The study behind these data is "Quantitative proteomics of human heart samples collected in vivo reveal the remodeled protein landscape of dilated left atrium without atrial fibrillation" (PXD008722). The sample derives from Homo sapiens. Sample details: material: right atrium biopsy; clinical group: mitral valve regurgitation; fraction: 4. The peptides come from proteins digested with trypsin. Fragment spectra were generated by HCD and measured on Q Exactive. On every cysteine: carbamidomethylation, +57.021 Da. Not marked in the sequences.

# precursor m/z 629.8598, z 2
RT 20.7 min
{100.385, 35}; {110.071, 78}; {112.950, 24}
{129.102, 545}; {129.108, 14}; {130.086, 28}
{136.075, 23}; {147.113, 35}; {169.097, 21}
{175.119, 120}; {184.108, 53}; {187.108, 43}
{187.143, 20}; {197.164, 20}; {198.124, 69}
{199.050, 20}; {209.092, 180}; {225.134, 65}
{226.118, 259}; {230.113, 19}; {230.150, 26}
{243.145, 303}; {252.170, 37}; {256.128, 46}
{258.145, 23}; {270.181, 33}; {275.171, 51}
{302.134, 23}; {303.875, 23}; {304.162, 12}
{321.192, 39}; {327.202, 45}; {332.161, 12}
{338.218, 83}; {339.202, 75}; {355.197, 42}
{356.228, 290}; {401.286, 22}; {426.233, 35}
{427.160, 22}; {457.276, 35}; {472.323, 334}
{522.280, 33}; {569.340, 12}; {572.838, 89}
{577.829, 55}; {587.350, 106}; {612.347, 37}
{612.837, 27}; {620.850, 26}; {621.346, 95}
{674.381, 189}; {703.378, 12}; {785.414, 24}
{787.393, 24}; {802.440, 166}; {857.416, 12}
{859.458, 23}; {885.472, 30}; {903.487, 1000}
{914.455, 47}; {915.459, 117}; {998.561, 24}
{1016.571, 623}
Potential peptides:
- NKITQSN[Deamidated]AILR	0.99
Formula: C53H95N17O18
Calculated mass: 1257.7041 Da
Precursor mass error: +0.8 ppm
Share of listed intensity explained: 66%
Bonds covered: 9 of 10
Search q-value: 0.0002
Protein: Glutathione S-transferase Mu 3 (GSTM3, P21266)
Protein positions: 72-82
Protein's organism: Homo sapiens
Precursor neutral mass: 1257.705 Da
Peaks accounted for:
{100.385, 35} unassigned; {110.071, 78} unassigned; {112.950, 24} unassigned
{129.102, 545} unassigned; {129.108, 14} unassigned; {130.086, 28} unassigned
{136.075, 23} unassigned; {147.113, 35} unassigned; {169.097, 21} unassigned
{175.119, 120} y(1); {184.108, 53} unassigned; {187.108, 43} unassigned
{187.143, 20} unassigned; {197.164, 20} unassigned; {198.124, 69} unassigned
{199.050, 20} unassigned; {209.092, 180} unassigned; {225.134, 65} b(2)-H2O
{226.118, 259} b(2)-NH3; {230.113, 19} internal TQ; {230.150, 26} unassigned
{243.145, 303} b(2); {252.170, 37} unassigned; {256.128, 46} unassigned
{258.145, 23} unassigned; {270.181, 33} unassigned; {275.171, 51} unassigned
{302.134, 23} unassigned; {303.875, 23} unassigned; {304.162, 12} unassigned
{321.192, 39} unassigned; {327.202, 45} unassigned; {332.161, 12} unassigned
{338.218, 83} b(3)-H2O; {339.202, 75} b(3)-NH3; {355.197, 42} unassigned
{356.228, 290} b(3); {401.286, 22} y(3); {426.233, 35} unassigned
{427.160, 22} unassigned; {457.276, 35} b(4); {472.323, 334} y(4)
{522.280, 33} unassigned; {569.340, 12} unassigned; {572.838, 89} y(10)^2
{577.829, 55} unassigned; {587.350, 106} y(5); {612.347, 37} unassigned
{612.837, 27} unassigned; {620.850, 26} parent-H2O^2; {621.346, 95} parent-NH3^2
{674.381, 189} y(6); {703.378, 12} unassigned; {785.414, 24} y(7)-NH3
{787.393, 24} b(7); {802.440, 166} y(7); {857.416, 12} unassigned
{859.458, 23} unassigned; {885.472, 30} y(8)-H2O; {903.487, 1000} y(8)
{914.455, 47} unassigned; {915.459, 117} unassigned; {998.561, 24} y(9)-H2O
{1016.571, 623} y(9)